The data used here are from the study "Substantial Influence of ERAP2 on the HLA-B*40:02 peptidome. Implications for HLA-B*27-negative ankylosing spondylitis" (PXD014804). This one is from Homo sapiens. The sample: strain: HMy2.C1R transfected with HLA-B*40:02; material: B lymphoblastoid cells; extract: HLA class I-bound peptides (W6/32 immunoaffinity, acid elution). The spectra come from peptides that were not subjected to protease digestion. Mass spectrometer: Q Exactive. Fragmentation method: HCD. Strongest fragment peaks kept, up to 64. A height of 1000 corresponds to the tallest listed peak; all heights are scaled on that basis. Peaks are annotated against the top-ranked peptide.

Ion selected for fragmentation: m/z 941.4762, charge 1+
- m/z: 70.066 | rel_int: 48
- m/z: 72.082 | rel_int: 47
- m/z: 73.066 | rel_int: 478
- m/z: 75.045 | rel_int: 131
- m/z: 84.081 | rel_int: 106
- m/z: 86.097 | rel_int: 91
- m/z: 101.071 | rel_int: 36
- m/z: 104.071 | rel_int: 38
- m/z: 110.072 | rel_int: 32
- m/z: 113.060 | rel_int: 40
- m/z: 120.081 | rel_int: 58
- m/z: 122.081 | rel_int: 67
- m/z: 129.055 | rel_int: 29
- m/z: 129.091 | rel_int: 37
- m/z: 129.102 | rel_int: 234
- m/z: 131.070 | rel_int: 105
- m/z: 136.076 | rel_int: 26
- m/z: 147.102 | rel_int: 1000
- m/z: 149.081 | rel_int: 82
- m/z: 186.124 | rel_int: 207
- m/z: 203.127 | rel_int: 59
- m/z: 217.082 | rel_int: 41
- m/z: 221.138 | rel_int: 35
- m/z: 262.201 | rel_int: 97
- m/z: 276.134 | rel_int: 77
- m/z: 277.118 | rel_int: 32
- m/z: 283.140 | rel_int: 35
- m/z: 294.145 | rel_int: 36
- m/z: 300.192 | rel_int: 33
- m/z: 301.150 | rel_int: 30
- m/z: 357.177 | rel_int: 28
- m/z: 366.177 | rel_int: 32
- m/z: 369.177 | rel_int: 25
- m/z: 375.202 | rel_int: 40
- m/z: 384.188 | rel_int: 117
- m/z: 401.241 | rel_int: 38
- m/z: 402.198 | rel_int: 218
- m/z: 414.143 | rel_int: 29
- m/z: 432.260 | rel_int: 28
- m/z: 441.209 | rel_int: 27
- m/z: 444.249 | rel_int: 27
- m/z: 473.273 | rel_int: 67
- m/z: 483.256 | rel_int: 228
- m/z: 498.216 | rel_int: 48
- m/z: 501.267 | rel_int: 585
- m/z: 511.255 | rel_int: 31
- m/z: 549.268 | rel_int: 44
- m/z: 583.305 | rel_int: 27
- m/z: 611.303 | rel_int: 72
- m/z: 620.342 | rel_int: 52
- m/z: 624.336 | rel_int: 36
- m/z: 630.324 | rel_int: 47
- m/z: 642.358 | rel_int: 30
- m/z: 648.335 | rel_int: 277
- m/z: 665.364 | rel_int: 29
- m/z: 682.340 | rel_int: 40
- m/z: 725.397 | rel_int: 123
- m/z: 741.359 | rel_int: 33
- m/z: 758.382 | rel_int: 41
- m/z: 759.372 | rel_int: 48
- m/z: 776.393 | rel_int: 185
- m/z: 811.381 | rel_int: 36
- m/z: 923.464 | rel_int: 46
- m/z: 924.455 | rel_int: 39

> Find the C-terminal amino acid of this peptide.
F, that is, phenylalanine.

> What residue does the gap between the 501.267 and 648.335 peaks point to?
The two peaks differ by 147.068; this matches phenylalanine (F), residue mass 147.068.

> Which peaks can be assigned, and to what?
294.145 = y2 +QF; 441.209 = y3 +F; 725.397 = y6 +GKV; 217.082 = b2 +TD; 402.198 = b4 +GK; 501.267 = b5 +V; 648.335 = b6 +F; 776.393 = b7 +Q; 276.134 = y2-18; 384.188 = b4-18; 483.256 = b5-18; 630.324 = b6-18; 758.382 = b7-18; 759.372 = b7-17; 473.273 = a5; 620.342 = a6; 923.464 = precursor-18; 924.455 = precursor-17; 301.150 = int(DGK); 375.202 = int(VFQ); 432.260 = int(GKVF); 72.082 = immonium V; 84.081 = immonium K-17; 101.071 = immonium Q; 120.081 = immonium F

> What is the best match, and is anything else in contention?
TDGKVFQF
Probability correct: 99%

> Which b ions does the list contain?
b2, b4, b5, b6 and b7.